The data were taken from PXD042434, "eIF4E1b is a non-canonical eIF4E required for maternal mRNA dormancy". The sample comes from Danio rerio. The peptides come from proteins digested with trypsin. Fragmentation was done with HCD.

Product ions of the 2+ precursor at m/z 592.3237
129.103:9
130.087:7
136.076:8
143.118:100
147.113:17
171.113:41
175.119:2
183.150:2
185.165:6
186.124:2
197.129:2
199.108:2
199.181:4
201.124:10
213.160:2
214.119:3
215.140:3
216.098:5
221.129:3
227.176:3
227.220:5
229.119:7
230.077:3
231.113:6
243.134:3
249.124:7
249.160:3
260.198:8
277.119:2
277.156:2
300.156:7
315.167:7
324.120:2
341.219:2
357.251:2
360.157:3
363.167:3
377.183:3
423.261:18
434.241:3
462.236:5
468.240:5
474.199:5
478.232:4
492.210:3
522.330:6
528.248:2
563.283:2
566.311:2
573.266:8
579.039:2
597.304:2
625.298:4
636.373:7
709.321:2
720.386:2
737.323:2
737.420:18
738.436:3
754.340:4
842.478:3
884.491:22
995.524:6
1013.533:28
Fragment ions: 147.113 -> y1; 260.198 -> y2; 423.261 -> y3; 522.330 -> y4; 636.373 -> y5; 737.420 -> y6; 884.491 -> y7; 1013.533 -> y8; 171.113 -> b2; 300.156 -> b3; 129.103 -> y1-H2O; 130.087 -> y1-NH3; 995.524 -> y8-H2O; 143.118 -> a2; 186.124 -> int(NV-CO); 201.124 -> int(VE-CO); 214.119 -> int(NV); 216.098 -> int(TN); 221.129 -> int(FT-CO); 229.119 -> int(VE); 231.113 -> int(FT-H2O); 249.124 -> int(FT); 249.160 -> int(YI-CO); 277.119 -> int(EF); 277.156 -> int(YI); 315.167 -> int(TNV); 363.167 -> int(FTN); 377.183 -> int(NVY); 462.236 -> int(FTNV); 478.232 -> int(TNVY); 492.210 -> int(EFTN); 136.076 -> Imm-Y
First choice: AVEFTNVYIK - very strong
Modified residues: none
Molecular formula: C56H86N12O16
Theoretical neutral mass: 1182.6285 Da
Matched intensity: 80%
Source protein: Polyadenylate-binding protein 1-like isoform X1 (pabpc1l, A0AC58G6B4)
Residues: 187-196
Taxon: Danio rerio
Observed mass: 1182.633 Da